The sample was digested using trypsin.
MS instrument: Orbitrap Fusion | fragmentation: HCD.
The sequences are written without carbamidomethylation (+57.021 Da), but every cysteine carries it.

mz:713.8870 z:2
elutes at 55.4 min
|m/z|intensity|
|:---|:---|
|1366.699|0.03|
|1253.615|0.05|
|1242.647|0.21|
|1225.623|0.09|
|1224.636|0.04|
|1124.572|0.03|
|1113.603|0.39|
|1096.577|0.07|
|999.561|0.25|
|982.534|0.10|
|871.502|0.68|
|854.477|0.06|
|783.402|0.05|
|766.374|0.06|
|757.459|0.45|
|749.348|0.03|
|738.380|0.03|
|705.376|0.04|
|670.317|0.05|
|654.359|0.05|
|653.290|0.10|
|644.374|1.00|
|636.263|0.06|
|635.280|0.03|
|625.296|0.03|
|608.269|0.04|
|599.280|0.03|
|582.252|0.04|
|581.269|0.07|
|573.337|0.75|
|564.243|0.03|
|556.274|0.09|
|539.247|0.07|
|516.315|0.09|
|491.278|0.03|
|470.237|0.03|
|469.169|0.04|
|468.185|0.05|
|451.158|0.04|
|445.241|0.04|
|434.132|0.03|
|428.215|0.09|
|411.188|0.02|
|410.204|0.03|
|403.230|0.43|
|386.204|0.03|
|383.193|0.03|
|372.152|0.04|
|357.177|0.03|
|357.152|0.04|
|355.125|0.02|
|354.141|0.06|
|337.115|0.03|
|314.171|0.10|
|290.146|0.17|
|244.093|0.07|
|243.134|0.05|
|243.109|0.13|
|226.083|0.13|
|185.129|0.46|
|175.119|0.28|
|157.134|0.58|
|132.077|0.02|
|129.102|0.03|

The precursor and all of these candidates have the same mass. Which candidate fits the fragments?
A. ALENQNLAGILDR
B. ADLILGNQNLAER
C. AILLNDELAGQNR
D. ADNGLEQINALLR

A

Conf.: very high
Fragment ions: 157.134 (a(2)+), 175.119 (y(1)+), 185.129 (b(2)+), 226.083 (int. EN-H2O), 243.109 (int. NQ), 243.134 (int. LE), 244.093 (int. EN), 290.146 (y(2)+), 314.171 (b(3)+), 354.141 (int. ENQ-H2O), 357.152 (int. NQN), 357.177 (int. LEN), 372.152 (int. ENQ), 386.204 (y(3)-NH3+), 403.230 (y(3)+), 410.204 (b(4)-H2O+), 411.188 (b(4)-NH3+), 428.215 (b(4)+), 470.237 (int. NQNL), 491.278 (y(9)-H2O++), 516.315 (y(4)+), 539.247 (b(5)-NH3+), 556.274 (b(5)+), 573.337 (y(5)+), 644.374 (y(6)+), 653.290 (b(6)-NH3+), 670.317 (b(6)+), 705.376 (parent-NH3++), 757.459 (y(7)+), 766.374 (b(7)-NH3+), 783.402 (b(7)+), 854.477 (y(8)-NH3+), 871.502 (y(8)+), 982.534 (y(9)-NH3+), 999.561 (y(9)+), 1096.577 (y(10)-NH3+), 1113.603 (y(10)+), 1224.636 (y(11)-H2O+), 1225.623 (y(11)-NH3+), 1242.647 (y(11)+)